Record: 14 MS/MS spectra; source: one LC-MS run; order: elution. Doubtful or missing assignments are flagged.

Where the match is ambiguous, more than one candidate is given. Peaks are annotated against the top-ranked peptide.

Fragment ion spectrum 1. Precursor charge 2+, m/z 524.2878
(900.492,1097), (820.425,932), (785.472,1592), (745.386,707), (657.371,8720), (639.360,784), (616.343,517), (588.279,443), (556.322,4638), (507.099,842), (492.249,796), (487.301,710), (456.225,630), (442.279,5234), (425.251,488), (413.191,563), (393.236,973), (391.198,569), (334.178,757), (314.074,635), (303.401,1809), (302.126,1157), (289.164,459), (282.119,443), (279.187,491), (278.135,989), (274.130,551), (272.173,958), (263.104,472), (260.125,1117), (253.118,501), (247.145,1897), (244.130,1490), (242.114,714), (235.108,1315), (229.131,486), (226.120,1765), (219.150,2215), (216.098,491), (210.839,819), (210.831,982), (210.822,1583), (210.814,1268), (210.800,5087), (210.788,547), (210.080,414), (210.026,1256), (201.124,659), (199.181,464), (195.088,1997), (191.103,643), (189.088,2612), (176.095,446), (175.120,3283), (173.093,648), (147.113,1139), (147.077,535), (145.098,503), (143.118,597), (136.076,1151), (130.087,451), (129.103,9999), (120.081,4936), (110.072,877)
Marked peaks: 657.37 [y6] | 442.28 [y4] | 120.08 [imm. F] | 556.32 [y5] | 175.12 [y1] | 785.47 [y7] | 235.11 [a2] | 900.49 [y8] | 393.24 [y7^2+] | 492.25 [b4] | 639.36 [y6-H2O] | 391.20 [b3] | 425.25 [y4-NH3] | 229.13 [y2-NH3] | 263.10 [b2] | 588.28 [b5-H2O]
Sequence: FDKTNPVAR
Match confidence: high, 99%

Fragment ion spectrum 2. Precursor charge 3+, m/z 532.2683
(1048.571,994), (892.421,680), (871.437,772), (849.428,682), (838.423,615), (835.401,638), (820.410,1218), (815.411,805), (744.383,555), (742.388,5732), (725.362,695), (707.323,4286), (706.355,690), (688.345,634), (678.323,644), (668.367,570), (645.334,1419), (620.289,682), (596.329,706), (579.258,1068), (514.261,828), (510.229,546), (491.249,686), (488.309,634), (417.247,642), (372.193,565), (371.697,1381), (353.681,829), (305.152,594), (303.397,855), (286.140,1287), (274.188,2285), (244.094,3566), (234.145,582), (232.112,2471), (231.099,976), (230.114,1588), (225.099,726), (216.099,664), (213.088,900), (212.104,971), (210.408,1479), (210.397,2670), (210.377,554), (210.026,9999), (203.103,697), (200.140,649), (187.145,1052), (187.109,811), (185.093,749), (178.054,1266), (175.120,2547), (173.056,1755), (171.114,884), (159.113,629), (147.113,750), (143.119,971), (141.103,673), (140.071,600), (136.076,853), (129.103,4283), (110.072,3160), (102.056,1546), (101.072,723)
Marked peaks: 742.39 [y6] | 110.07 [imm. H] | 175.12 [y1] | 102.06 [a1] | 645.33 [y5] | 371.70 [y6^2+] | 231.10 [b2] | 213.09 [b2-H2O] | 353.68 [b6-H2O^2+] | 514.26 [y4-NH3] | 871.44 [y7] | 203.10 [a2] | 725.36 [y6-NH3] | 706.36 [b6-H2O] | 417.25 [y3] | 835.40 [b7-H2O] | 510.23 [internal KN[Deamidated]HE]
Sequence: ETIKN[Deamidated]HEPNNLER
Match confidence: fairly high, 95%

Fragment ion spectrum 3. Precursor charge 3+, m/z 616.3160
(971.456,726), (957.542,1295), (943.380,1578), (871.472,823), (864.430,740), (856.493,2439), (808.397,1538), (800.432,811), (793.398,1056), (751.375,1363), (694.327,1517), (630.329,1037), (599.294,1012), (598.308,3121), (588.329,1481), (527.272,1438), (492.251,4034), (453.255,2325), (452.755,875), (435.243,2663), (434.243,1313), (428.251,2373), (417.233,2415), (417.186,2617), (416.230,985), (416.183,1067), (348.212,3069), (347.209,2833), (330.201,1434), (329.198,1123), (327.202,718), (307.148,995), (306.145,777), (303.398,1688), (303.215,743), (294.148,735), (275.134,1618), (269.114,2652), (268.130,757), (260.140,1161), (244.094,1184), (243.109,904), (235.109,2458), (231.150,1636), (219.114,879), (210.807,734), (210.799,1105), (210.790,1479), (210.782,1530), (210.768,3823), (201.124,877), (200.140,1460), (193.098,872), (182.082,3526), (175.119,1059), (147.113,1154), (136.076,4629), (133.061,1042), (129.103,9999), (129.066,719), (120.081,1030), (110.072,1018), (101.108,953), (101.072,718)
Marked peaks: 129.10 [y1-H2O] | 492.25 [y4] | 428.25 [y4-CH4SO] | 694.33 [y6] | 527.27 [b10^2+] | 751.38 [y14^2+] | 147.11 [y1] | 793.40 [y7] | 630.33 [y6-CH4SO] | 110.07 [imm. H] | 101.11 [a1] | 871.47 [y9-CH4SO] | 800.43 [y8-CH4SO] | 864.43 [y8] | 294.15 [y2] | 101.07 [imm. Q]
Sequence: KTDVTHTQAAVAMPTM[Oxidation]K at M+1
Match confidence: fairly high, 90%

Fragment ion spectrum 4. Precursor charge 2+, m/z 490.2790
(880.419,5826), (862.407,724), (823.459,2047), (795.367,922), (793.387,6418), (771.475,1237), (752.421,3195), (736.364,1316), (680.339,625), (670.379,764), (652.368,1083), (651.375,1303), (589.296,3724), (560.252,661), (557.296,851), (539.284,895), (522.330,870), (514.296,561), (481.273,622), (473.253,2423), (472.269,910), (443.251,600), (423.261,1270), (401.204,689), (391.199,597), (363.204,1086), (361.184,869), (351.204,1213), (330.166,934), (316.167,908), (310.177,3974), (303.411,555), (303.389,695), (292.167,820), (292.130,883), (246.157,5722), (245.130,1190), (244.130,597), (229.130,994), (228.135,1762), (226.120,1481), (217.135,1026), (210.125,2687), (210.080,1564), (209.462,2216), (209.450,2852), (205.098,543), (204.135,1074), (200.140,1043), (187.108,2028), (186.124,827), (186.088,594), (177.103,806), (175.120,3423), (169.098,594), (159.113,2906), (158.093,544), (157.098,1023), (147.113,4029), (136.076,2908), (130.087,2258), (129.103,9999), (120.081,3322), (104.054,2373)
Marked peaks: 129.10 [a1] | 147.11 [y1] | 310.18 [y2] | 752.42 [y6] | 136.08 [imm. Y] | 210.13 [b2-H2O] | 130.09 [y1-NH3] | 823.46 [y7] | 228.14 [b2] | 651.38 [y5] | 423.26 [y3] | 652.37 [b6-H2O] | 200.14 [a2] | 157.10 [b1] | 330.17 [internal TEV] | 539.28 [b5-H2O] | 522.33 [y4] | 557.30 [b5] | 292.17 [y2-H2O] | 670.38 [b6] | 401.20 [internal ATEV] | 481.27 [prec-H2O^2+] | 443.25 [internal TEVI]
Sequence: [Formyl]-KATEVIYK
Match confidence: fairly high, 90%

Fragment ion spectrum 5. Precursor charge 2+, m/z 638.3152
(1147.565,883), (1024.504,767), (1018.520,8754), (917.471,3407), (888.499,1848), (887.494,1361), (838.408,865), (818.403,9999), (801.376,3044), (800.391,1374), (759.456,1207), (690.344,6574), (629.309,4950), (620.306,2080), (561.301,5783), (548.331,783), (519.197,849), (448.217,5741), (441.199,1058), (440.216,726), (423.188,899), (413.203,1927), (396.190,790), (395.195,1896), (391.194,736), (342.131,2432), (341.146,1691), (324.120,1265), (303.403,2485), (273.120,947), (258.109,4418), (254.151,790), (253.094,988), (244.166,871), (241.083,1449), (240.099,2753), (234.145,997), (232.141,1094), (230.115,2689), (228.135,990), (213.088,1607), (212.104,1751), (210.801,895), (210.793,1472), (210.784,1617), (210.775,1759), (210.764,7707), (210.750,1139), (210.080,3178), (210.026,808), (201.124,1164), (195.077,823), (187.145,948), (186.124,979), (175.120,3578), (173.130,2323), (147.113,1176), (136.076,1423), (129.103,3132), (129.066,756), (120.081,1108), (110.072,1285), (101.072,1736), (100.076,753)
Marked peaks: 818.40 [y7] | 1018.52 [y9] | 690.34 [y6] | 561.30 [y5] | 448.22 [y4] | 629.31 [prec-H2O^2+] | 258.11 [b2] | 175.12 [y1] | 917.47 [y8] | 801.38 [y7-NH3] | 240.10 [b2-H2O] | 230.12 [a2] | 342.13 [b3-NH3] | 173.13 [internal TV-CO] | 101.07 [a1] | 341.15 [b3-H2O] | 241.08 [b2-NH3] | 800.39 [y7-H2O] | 201.12 [internal TV] | 441.20 [b4-NH3] | 228.14 [internal VQ] | 1147.57 [y10] | 391.19 [y3] | 440.22 [b4-H2O]
Sequence: QETVQELGSER
Match confidence: high, 99%

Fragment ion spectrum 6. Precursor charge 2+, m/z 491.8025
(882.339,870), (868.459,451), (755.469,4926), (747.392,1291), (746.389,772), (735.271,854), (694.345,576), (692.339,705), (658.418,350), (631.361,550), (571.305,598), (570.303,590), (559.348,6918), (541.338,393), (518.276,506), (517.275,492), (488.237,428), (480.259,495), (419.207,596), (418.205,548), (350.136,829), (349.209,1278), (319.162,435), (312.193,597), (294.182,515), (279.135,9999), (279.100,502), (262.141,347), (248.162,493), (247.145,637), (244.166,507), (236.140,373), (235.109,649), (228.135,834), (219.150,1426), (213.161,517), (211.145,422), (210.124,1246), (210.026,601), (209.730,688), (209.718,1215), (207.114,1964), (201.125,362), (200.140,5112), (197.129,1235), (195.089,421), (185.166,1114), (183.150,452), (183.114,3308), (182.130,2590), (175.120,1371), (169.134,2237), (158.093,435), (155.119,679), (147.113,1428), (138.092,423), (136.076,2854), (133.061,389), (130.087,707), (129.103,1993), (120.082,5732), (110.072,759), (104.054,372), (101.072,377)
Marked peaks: 559.35 [y5] | 200.14 [a2] | 755.47 [y7] | 129.10 [y1-H2O] | 147.11 [y1] | 349.21 [y3] | 210.12 [b2-H2O] | 228.14 [b2] | 130.09 [y1-NH3] | 312.19 [internal PIT] | 294.18 [internal PVP] | 248.16 [y2] | 541.34 [y5-H2O] | 101.07 [a1] | 658.42 [y6]
Sequence: QVPVPITTK
Match confidence: high, 99%

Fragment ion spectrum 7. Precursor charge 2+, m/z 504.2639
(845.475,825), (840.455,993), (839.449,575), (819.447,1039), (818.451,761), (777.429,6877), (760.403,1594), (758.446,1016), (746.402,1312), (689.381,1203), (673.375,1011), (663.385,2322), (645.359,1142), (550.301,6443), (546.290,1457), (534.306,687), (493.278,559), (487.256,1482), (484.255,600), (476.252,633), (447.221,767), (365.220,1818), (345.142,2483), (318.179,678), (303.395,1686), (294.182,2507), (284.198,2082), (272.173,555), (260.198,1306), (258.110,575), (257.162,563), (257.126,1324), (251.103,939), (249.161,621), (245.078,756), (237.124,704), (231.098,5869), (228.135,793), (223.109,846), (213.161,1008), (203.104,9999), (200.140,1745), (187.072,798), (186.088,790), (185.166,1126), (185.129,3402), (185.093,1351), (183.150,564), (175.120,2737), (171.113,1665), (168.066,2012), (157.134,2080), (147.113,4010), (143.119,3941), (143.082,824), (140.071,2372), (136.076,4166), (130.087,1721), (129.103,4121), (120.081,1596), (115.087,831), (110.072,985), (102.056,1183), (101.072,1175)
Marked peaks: 203.10 [a2] | 777.43 [y7] | 550.30 [y5] | 231.10 [b2] | 129.10 [y1-H2O] | 147.11 [y1] | 143.12 [internal IG-CO] | 294.18 [y2] | 345.14 [b3] | 663.39 [y6] | 365.22 [y3] | 200.14 [internal NI-CO] | 130.09 [y1-NH3] | 171.11 [internal IG] | 120.08 [imm. F] | 760.40 [y7-NH3] | 257.13 [internal GQA] | 102.06 [imm. E] | 101.07 [imm. Q] | 228.14 [internal NI] | 186.09 [internal GQ] | 476.25 [y4-NH3] | 493.28 [y4]
Sequence: TENIGQAFK
Match confidence: high, 99%

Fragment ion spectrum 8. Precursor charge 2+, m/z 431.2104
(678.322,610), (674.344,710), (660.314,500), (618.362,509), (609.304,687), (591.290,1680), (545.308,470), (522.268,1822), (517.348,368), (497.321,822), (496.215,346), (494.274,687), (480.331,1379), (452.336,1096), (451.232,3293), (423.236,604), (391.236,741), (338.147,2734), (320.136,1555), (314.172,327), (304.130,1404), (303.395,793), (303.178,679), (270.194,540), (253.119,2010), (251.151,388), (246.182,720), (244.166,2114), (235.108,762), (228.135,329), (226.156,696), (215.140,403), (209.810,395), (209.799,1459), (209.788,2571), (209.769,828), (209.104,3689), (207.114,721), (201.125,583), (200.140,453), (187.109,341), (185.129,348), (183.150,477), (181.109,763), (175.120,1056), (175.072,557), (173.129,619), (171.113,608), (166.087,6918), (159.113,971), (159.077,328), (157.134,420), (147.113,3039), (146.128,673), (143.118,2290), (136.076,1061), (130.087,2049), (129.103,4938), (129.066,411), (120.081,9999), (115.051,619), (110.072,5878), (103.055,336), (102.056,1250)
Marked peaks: 120.08 [imm. F] | 166.09 [y1] | 110.07 [imm. H] | 209.10 [b2] | 451.23 [b4] | 338.15 [b3] | 253.12 [y2] | 522.27 [b5] | 591.29 [b6-H2O] | 320.14 [b3-H2O] | 102.06 [imm. E] | 181.11 [a2] | 235.11 [y2-H2O] | 494.27 [a5] | 609.30 [b6] | 678.32 [b7-H2O] | 423.24 [a4] | 175.07 [internal SS] | 157.13 [internal IA-CO] | 185.13 [internal IA] | 159.08 [internal AS] | 314.17 [internal AEI]
Sequence: HAEIASSF
Match confidence: high, 99%

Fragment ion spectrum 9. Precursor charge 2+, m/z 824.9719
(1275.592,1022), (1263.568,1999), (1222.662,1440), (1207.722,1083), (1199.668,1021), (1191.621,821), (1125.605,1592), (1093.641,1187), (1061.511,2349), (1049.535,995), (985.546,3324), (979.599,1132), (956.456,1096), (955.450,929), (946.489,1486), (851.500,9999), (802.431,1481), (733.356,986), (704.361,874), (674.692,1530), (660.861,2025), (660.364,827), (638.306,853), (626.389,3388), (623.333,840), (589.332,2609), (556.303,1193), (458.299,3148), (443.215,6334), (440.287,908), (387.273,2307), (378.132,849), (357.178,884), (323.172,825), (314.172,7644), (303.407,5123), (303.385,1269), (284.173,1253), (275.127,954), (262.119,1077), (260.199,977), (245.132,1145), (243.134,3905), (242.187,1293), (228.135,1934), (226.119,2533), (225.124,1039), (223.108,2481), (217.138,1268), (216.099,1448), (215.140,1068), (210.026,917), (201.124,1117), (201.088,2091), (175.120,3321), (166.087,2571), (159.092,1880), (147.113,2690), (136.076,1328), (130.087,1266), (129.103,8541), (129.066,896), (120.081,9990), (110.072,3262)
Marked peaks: 851.50 [y9] | 129.10 [y1-H2O] | 314.17 [b3] | 443.22 [b4] | 243.13 [b2] | 626.39 [y6] | 458.30 [y4] | 147.11 [y1] | 226.12 [internal PGA] | 242.19 [y2-H2O] | 130.09 [y1-NH3] | 556.30 [b5] | 1093.64 [y11] | 979.60 [y10] | 215.14 [a2] | 225.12 [b2-H2O] | 260.20 [y2] | 440.29 [y4-H2O] | 357.18 [internal ELN] | 323.17 [internal PGAP]
Sequence: [Formyl]-TIAELNKPGAPAPTLK
Match confidence: fairly high, 90%

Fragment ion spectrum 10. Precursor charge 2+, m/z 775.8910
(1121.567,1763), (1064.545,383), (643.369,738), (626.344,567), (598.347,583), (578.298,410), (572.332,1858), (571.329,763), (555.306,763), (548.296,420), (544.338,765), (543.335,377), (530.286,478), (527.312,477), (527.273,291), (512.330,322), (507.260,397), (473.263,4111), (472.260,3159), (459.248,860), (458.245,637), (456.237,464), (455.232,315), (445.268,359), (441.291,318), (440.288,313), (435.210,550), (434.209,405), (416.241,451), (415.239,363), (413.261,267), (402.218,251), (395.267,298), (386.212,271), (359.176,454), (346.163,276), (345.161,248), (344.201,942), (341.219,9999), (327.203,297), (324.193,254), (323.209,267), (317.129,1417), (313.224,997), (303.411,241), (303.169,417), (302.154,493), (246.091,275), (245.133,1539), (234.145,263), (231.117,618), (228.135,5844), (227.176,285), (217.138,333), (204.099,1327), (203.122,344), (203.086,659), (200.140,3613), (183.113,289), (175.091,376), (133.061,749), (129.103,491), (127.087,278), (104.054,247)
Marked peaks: 1121.57 [y11] | 317.13 [b3] | 203.09 [b2] | 129.10 [y1-H2O] | 578.30 [y5] | 507.26 [y4] | 1064.55 [y10] | 175.09 [a2] | 234.15 [y2] | 104.05 [imm. M]
Sequence: AMNIGGTNTLAC[Carbamidomethyl]ISK
Match confidence: fairly high, 85%

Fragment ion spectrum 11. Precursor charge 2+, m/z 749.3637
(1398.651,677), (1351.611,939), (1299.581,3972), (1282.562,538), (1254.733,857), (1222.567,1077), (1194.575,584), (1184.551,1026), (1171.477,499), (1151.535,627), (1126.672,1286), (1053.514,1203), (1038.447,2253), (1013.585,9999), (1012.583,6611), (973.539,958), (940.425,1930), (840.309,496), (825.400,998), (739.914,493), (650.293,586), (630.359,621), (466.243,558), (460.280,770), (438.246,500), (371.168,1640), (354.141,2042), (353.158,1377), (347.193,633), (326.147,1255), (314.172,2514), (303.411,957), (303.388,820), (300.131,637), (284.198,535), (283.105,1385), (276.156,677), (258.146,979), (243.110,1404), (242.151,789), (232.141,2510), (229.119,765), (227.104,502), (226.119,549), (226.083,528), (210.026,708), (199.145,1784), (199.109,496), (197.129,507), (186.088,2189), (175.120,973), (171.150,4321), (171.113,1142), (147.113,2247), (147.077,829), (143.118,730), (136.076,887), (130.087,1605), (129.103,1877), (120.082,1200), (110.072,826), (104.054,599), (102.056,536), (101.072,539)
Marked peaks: 171.15 [a2] | 1299.58 [y11] | 314.17 [b3] | 1038.45 [b9] | 147.11 [y1] | 940.43 [y8] | 129.10 [y1-H2O] | 199.15 [b2] | 130.09 [y1-NH3] | 1053.51 [y9] | 1222.57 [b11] | 1184.55 [y10] | 258.15 [y2-H2O] | 1351.61 [b12] | 460.28 [y4] | 1398.65 [y12] | 276.16 [y2] | 347.19 [y3] | 1151.54 [b10] | 104.05 [imm. M] | 650.29 [y11^2+] | 1194.58 [a11] | 1282.56 [y11-NH3] | 102.06 [imm. E]
Sequence: VVDMIDVEDIAEK, carrying a sodium ion in place of a proton (+21.982 Da) at an undetermined site
Match confidence: fairly high, 90%

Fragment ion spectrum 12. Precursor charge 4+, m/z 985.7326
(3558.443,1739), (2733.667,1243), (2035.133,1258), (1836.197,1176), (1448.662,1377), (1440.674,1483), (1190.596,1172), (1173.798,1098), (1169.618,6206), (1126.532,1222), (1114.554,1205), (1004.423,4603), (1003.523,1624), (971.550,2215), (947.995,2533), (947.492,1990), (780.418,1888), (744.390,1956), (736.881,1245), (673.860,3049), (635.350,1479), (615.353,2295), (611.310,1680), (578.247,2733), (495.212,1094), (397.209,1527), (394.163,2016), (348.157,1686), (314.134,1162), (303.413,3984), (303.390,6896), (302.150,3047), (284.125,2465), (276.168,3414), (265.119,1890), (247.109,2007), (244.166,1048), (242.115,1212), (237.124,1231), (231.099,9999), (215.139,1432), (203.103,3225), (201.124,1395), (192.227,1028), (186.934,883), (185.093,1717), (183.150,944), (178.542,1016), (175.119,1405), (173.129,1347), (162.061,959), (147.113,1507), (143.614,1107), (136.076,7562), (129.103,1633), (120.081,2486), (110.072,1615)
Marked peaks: 231.10 [b2] | 136.08 [imm. Y] | 1169.62 [y20^2+] | 276.17 [y2] | 203.10 [a2] | 578.25 [b5-H2O] | 948.00 [y16^2+ 13C] | 284.13 [internal PGE] | 615.35 [y5] | 394.16 [b3] | 947.49 [y16^2+] | 744.39 [y6] | 611.31 [internal PGEIVD] | 110.07 [imm. H] | 397.21 [internal PGEI] | 175.12 [y1] | 1114.55 [y29^3+] | 495.21 [b4]
Sequence: TEYTTPGEIVDYDDPPHLPVPEYPVRPDEPLETR at M+3
Match confidence: fairly high, 90%

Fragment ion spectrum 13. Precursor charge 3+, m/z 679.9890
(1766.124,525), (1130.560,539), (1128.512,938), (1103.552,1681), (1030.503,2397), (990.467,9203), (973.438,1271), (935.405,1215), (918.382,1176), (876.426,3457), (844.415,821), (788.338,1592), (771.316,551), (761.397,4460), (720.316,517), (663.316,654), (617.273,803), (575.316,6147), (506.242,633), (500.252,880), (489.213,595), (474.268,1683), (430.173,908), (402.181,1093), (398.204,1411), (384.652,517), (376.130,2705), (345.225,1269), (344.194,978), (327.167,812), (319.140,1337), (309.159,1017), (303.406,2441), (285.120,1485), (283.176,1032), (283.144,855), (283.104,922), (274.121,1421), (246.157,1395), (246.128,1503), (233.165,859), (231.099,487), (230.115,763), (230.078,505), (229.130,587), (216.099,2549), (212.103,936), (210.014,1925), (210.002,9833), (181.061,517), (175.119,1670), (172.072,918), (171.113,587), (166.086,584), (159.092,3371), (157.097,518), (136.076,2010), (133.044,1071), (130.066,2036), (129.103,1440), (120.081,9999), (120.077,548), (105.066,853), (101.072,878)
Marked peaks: 120.08 [imm. F] | 990.47 [y8] | 575.32 [y5] | 761.40 [y6] | 876.43 [y7] | 159.09 [imm. W] | 376.13 [b3] | 216.10 [b2] | 474.27 [y4] | 1103.55 [y9] | 175.12 [y1] | 788.34 [b7] | 246.13 [internal C[Carbamidomethyl]I-CO] | 274.12 [internal C[Carbamidomethyl]I] | 246.16 [y2] | 319.14 [internal GNF] | 973.44 [y8-NH3] | 345.23 [y3] | 935.41 [b8] | 918.38 [b8-NH3] | 402.18 [internal QC[Carbamidomethyl]I] | 133.04 [imm. C(cam)] | 172.07 [internal GN] | 101.07 [imm. Q] | 617.27 [b5] | 489.21 [b4] | 171.11 [internal VA] | 229.13 [y2-NH3] | 771.32 [b7-NH3] | 230.08 [internal ND] | 231.10 [internal TE]
Sequence: SQC[Carbamidomethyl]IQGNFLNDWTEVAR
Match confidence: high, 99%

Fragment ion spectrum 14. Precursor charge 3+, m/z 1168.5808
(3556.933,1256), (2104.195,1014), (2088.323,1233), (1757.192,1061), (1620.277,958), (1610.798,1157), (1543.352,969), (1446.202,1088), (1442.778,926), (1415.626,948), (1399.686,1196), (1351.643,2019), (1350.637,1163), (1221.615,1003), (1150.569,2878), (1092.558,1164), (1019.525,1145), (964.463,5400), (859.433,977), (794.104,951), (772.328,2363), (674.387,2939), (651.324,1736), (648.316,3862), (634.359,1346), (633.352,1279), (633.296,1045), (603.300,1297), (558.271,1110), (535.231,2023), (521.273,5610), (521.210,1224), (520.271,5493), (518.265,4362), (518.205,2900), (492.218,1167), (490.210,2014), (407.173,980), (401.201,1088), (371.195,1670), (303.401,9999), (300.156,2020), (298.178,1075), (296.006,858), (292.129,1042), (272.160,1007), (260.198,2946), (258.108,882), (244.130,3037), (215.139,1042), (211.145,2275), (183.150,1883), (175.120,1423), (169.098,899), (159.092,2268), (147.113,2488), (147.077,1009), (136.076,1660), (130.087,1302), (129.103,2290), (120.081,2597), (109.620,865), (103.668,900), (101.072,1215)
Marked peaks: 964.46 [y8] | 260.20 [y2] | 120.08 [imm. F] | 147.11 [y1] | 129.10 [y1-H2O] | 1351.64 [y11 13C] | 371.20 [b3] | 130.09 [y1-NH3] | 101.07 [a1] | 1092.56 [y9] | 1350.64 [y11] | 1610.80 [y13] | 1221.62 [y10] | 258.11 [b2]
Sequence: QELIEHLSNADETLGELFLEEKPFTEDDIK at M+1
Match confidence: medium, 75%
Alternative assignments: QELIEHLSN[Deamidated]ADETLGELFLEEKPFTEDDIK (very low, 15%)

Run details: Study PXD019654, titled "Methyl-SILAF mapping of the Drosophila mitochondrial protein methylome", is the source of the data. In terms of species, the sample is from Drosophila melanogaster. The peptides result from digestion with trypsin. Spectra were acquired by HCD fragmentation.